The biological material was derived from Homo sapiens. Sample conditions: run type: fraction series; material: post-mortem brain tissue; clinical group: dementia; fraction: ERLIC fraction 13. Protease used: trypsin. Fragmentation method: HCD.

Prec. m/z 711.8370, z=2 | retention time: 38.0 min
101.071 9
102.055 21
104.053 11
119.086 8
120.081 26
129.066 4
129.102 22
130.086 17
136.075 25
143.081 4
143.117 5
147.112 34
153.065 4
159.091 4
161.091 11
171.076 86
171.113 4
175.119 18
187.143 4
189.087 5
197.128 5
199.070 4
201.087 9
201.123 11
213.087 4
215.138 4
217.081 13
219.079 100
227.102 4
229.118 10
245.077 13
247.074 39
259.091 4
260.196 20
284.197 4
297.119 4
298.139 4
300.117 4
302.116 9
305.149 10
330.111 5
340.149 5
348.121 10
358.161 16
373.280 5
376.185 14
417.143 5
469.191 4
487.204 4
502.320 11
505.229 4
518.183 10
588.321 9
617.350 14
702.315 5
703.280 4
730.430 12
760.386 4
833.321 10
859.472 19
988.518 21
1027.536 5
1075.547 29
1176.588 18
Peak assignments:
E immonium	102.055
M immonium	104.053
y1-H2O	129.102
y1-NH3	130.086
y1	147.112
internal TS-CO	161.091
internal TS-H2O	171.076
internal TS	189.087
internal SE-H2O	199.070
internal LD-CO	201.123
internal SE	217.081
a2	219.079
internal LD	229.118
internal DE	245.077
b2	247.074
internal EQ[+0.9840]	259.091
y2	260.196
b3-H2O	330.111
b3	348.121
internal Q[+0.9840]LD	358.161
y3	373.280
b4-H2O	417.143
internal EQ[+0.9840]LD	487.204
y4	502.320
y5	617.350
y6	730.430
y7	859.472
y8	988.518
y9	1075.547
y10	1176.588
Possible peptides:
1. DMTSEQ[+0.9840]LDEILK	99%
Mods: deamidation on Q6
Chemical formula: C59H99N13O25S
Precursor error: -0.1 ppm
Share of listed intensity explained: 70%
Bonds covered: 10 of 11
Taxon: Homo sapiens
Neutral mass: 1421.659 Da